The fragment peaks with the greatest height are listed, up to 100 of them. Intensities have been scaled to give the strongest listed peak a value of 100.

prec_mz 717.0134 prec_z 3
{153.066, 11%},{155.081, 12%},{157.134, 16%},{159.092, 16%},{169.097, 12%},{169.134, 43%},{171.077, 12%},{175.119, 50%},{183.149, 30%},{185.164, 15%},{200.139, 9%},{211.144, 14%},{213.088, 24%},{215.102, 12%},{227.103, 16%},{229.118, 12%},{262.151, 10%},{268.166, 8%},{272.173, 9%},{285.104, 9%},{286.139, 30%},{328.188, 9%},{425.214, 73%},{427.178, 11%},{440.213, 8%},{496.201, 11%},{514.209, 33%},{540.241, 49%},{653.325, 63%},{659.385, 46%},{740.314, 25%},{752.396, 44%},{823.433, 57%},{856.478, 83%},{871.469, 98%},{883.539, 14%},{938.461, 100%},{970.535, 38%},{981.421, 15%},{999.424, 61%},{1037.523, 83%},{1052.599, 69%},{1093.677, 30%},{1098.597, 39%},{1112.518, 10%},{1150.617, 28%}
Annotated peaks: 175.12 -> y1 +R | 262.15 -> y2 +S | 425.21 -> y3 +Y | 540.24 -> y4 +D | 653.33 -> y5 +L | 752.40 -> y6 +V | 823.43 -> y7 +A | 938.46 -> y8 +D | 1037.52 -> y9 +V | 1150.62 -> y10 +I | 285.10 -> b2 +M(+15.99)H | 427.18 -> b4 +AA | 514.21 -> b5 +S | 740.31 -> b7 +PE | 999.42 -> b10 +STA | 1112.52 -> b11 +I | 496.20 -> b5-H2O | 981.42 -> b10-H2O | 215.10 -> int VD | 227.10 -> int PE | 229.12 -> int LD | 286.14 -> int VDA | 328.19 -> int IVD
Plausible peptides:
* M(+15.99)HAASPESTAIVDAVLDYSR | 99%
Modifications: oxidation on M1
Chemical formula: C91H145N25O33S
Precursor mass error: +1.2 ppm
Bond coverage: 14 of 19
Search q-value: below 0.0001
Observed mass: 2148.018 Da
Likely also present: LRELFPDVQPVPLEEGIAK/3 at m/z 717.40, with 659.39 -> b5 | 856.48 -> y8 | 871.47 -> b7 | 970.54 -> b8 | 1052.60 -> y10 | 1098.60 -> b9

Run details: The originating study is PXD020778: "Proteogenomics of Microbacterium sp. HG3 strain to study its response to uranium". The sample analysed here came from Microbacterium sp. Experimental condition: strain: HG3. Proteolytic enzyme: trypsin. Analysis was carried out on Q Exactive HF.